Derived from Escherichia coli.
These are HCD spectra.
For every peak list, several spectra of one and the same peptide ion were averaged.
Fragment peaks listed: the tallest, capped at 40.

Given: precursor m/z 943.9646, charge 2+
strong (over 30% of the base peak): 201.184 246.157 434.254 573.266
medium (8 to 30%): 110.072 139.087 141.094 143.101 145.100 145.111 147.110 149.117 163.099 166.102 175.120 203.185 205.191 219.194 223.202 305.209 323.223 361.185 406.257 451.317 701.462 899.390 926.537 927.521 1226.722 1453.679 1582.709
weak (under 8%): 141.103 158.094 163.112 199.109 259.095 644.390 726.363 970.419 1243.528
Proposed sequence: [+304.2054]-EPILC[+57.0215]APNDPDDAR
Confidence in the match: very high
PTMs: an iTRAQ 8-plex tag on the N-terminus and carbamidomethylation on C5
Formula: C72[13C]7H127N22[15N]O28S
Calculated monoisotopic mass: 1885.9147 Da
From protein: Aconitate hydratase B (acnB, P36683)
Location: 679-692
Species: Escherichia coli
Order not fixed by the main ion series: P2-I3, L4-C5, P7-D9, P10-D11
Fragment matches: y5 (573.27), b1 (434.25), y2 (246.16), y13 (1453.68), y3 (361.19), y1 (175.12), tag ion (305.21), a1 (406.26), y8 (899.39), b3 (644.39), y9 (970.42), y11 (1243.53), y1-NH3 (158.09)